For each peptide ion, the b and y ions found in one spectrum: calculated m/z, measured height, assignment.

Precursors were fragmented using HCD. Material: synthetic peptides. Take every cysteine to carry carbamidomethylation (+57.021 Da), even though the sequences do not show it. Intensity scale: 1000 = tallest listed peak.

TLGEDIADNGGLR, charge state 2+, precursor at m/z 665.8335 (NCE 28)
175.119(30) = y1
215.139(330) = b2
272.160(90) = b3
288.203(10) = y2
345.224(10) = y3
401.203(50) = b4
402.246(40) = y4
516.230(60) = b5
516.289(120) = y5
558.768(30) = y11(2+)
615.310(50) = y12(2+)
629.314(30) = b6
631.316(200) = y6
702.353(640) = y7
815.437(220) = y8
930.464(350) = y9
1059.506(100) = y10
1116.528(1000) = y11

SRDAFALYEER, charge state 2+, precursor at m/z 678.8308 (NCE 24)
175.119(310) = y1
244.140(130) = b2
304.162(1000) = y2
359.167(210) = b3
433.204(20) = y3
596.267(40) = y4
648.310(80) = b6
709.352(60) = y5
761.394(110) = b7
780.389(80) = y6
924.457(110) = b8
927.457(50) = y7
998.494(190) = y8
1053.500(880) = b9
1113.521(230) = y9
1182.543(280) = b10

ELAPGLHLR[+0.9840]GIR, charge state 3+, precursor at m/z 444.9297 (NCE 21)
243.134(80) = b2
314.171(40) = b3
345.224(20) = y3
376.730(20) = y6(2+)
433.272(20) = y7(2+)
461.783(170) = y8(2+)
502.310(50) = y4
510.309(1000) = y9(2+)
545.828(430) = y10(2+)
602.370(10) = y11(2+)

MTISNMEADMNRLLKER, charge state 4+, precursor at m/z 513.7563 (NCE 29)
175.119(50) = y1
233.095(110) = b2
415.896(30) = y10(3+)
464.788(40) = y7(2+)
530.308(160) = y8(2+)
547.254(80) = b5
569.615(110) = y14(3+)
587.822(310) = y9(2+)
607.310(50) = y15(3+)
623.340(930) = y10(2+)
640.992(50) = y16(3+)
678.295(40) = b6
687.862(550) = y11(2+)
753.382(230) = y12(2+)
810.403(190) = y13(2+)
853.919(1000) = y14(2+)

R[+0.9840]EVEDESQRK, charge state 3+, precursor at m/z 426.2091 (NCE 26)
147.113(20) = y1
259.656(120) = y4(2+)
287.135(10) = b2
303.214(20) = y2
324.177(190) = y5(2+)
381.691(150) = y6(2+)
431.272(40) = y3
446.212(500) = y7(2+)
495.746(1000) = y8(2+)
518.305(120) = y4
560.267(380) = y9(2+)
647.347(50) = y5
762.374(90) = y6
891.417(50) = y7

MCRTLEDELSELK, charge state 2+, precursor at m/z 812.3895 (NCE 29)
147.113(390) = y1
260.197(700) = y2
292.078(50) = b2
389.239(90) = y3
448.180(60) = b3
476.271(230) = y4
518.215(110) = b8(2+)
574.757(100) = b9(2+)
618.273(110) = b10(2+)
682.795(100) = b11(2+)
718.398(230) = y6
791.354(210) = b6
833.425(70) = y7
906.381(640) = b7
1035.423(490) = b8
1148.507(290) = b9
1235.539(230) = b10
1364.582(1000) = b11
1477.666(500) = b12

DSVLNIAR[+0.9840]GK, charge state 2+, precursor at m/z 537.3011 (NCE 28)
203.066(320) = b2
204.134(310) = y2
302.135(670) = b3
361.219(90) = y3
415.219(90) = b4
432.257(500) = y4
545.341(290) = y5
642.346(410) = b6
659.383(960) = y6
772.468(1000) = y7

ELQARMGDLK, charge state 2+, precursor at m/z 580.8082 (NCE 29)
147.113(240) = y1
243.134(50) = b2
260.197(770) = y2
371.193(10) = b3
375.224(10) = y3
432.245(20) = y4
442.230(10) = b4
459.745(90) = y8(2+)
516.287(100) = y9(2+)
563.286(70) = y5
598.331(30) = b5
719.387(30) = y6
729.371(10) = b6
786.393(20) = b7
790.424(100) = y7
901.420(1000) = b8
918.483(140) = y8
1014.504(160) = b9
1031.567(10) = y9

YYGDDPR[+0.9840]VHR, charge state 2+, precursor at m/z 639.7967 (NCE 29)
175.119(230) = y1
312.178(370) = y2
327.134(560) = b2
333.196(160) = y5(2+)
384.155(120) = b3
390.709(80) = y6(2+)
411.246(200) = y3
476.733(300) = y8(2+)
499.182(140) = b4
558.265(370) = y9(2+)
568.331(20) = y4
614.209(260) = b5
665.384(1000) = y5
780.411(190) = y6
895.438(90) = y7
952.460(830) = y8
967.416(20) = b8
1115.523(90) = y9

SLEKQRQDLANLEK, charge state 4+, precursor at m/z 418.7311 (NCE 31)
147.113(190) = y1
195.123(30) = y3(2+)
201.123(270) = b2
276.155(160) = y2
329.174(120) = b8(3+)
330.166(30) = b3
371.714(10) = b6(2+)
389.239(150) = y3
435.743(150) = b7(2+)
493.257(1000) = b8(2+)
503.282(230) = y4
549.799(130) = b9(2+)
574.320(70) = y5
585.317(40) = b10(2+)
586.320(10) = b5
607.828(20) = y10(2+)
642.339(50) = b11(2+)
985.506(10) = b8

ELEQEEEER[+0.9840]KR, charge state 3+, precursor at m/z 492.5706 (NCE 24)
175.119(20) = y1
230.653(20) = y3(2+)
243.134(90) = b2
295.174(40) = y4(2+)
303.214(40) = y2
359.696(130) = y5(2+)
424.217(350) = y6(2+)
460.299(30) = y3
488.738(840) = y7(2+)
552.768(880) = y8(2+)
589.342(20) = y4
617.289(1000) = y9(2+)
673.831(70) = y10(2+)
718.384(30) = y5
847.427(20) = y6
976.469(10) = y7